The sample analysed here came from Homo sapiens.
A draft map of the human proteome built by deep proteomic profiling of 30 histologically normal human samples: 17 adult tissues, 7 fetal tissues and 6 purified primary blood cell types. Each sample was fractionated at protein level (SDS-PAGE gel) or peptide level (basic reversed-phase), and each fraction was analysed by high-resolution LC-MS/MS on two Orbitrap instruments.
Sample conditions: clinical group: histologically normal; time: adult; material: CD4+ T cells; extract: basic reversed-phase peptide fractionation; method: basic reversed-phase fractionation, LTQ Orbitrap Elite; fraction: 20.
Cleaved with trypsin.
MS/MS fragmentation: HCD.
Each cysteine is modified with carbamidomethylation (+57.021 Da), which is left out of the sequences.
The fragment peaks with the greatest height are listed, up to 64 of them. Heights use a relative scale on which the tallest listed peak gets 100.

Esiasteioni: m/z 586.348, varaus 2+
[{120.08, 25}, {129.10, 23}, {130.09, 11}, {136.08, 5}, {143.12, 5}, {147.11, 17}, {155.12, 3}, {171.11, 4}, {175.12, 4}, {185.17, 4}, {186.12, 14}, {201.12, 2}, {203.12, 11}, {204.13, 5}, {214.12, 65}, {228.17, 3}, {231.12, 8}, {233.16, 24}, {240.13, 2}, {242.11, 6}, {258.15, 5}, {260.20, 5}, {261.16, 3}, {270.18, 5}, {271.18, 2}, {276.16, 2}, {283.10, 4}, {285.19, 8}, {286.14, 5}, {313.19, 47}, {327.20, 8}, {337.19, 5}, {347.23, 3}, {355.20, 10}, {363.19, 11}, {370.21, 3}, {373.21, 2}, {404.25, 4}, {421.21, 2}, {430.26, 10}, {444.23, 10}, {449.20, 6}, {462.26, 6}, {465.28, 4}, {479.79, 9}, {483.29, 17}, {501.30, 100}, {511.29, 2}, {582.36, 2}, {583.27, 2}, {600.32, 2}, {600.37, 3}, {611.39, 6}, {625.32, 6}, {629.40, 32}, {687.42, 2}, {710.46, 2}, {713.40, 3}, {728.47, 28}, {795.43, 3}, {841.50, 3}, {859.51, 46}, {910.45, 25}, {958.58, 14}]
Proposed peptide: [Carbamyl]-GLVMVKPGSIK
Estimated probability: 0.99
Modified residues: carbamylation on the N-terminus
Formula: C52H94N14O14S
Calculated mass: 1170.6795 Da
Cleavages seen: 9 of 10
From protein: Elongation factor Tu, mitochondrial (TUFM, P49411)
Explained peaks: 147.11 = y1, 260.20 = y2, 347.23 = y3, 404.25 = y4, 501.30 = y5, 629.40 = y6, 728.47 = y7, 859.51 = y8, 430.26 = y8++, 958.58 = y9, 479.79 = y9++, 214.12 = b2, 313.19 = b3, 444.23 = b4, 129.10 = y1-H2O, 130.09 = y1-NH3, 483.29 = y5-H2O, 611.39 = y6-H2O, 710.46 = y7-H2O, 841.50 = y8-H2O, 186.12 = a2, 285.19 = a3, 201.12 = int(SI), 203.12 = int(VM-CO), 228.17 = int(VK), 231.12 = int(VM), 240.13 = int(GSI-H2O), 242.11 = int(PGS), 258.15 = int(GSI), 355.20 = int(PGSI), 370.21 = int(KPGS)